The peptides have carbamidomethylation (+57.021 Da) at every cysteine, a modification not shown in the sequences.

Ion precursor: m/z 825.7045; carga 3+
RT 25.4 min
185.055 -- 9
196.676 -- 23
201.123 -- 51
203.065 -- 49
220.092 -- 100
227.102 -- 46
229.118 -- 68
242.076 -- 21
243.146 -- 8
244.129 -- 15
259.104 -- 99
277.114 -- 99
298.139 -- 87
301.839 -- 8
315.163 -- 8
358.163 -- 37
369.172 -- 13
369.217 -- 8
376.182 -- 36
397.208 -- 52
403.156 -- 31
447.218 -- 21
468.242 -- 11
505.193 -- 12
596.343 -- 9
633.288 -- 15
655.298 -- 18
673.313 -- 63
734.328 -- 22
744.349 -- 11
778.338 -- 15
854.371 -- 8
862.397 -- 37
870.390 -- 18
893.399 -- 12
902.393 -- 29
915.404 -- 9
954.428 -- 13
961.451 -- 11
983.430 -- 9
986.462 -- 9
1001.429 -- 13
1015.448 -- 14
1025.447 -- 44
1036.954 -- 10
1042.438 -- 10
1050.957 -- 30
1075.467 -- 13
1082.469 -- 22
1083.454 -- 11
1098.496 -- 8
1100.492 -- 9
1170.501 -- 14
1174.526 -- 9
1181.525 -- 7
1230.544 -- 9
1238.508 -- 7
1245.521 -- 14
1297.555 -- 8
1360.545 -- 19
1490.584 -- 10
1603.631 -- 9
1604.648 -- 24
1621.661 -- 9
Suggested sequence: VEEM[Oxidation]KTQYGYDENKAPEAVGSN - firm
Mods: oxidation on M4
Calculated monoisotopic mass: 2474.0907 Da
Intensity explained: 71%
Protein: ACB domain-containing protein (SMACR_01001, A0A8S8ZKQ8)
Organism: Sordaria macrospora
Precursor neutral mass: 2474.092 Da
Explained peaks: y2 +SN = 220.092; y3 +G = 277.114; y4 +V = 376.182; y5 +A = 447.218; y7 +PE = 673.313; y8 +A = 744.349; y12 = 1230.544; b2 +VE = 229.118; b3 +E = 358.163; b4 +M[Oxidation] = 505.193; b5 +K = 633.288; b6 +T = 734.328; b7 +Q = 862.397; b8 +Y = 1025.447; b9 +G = 1082.469; b10 +Y = 1245.521; b13 +DEN = 1603.631; y2-NH3 = 203.065; y3-H2O = 259.104; y7-H2O = 655.298; y11-NH3 = 1098.496; y19-NH3²⁺ = 1050.957; b15-NH3²⁺ = 893.399; a2 = 201.123; internal PE = 227.102; internal NK = 243.146; internal VGS = 244.129; internal APE = 298.139; internal AVGS = 315.163; internal PEAV = 397.208

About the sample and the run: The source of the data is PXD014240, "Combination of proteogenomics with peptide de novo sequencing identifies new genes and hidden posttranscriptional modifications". In terms of species, the sample is from Sordaria macrospora. The protein sample was treated with trypsin for digestion.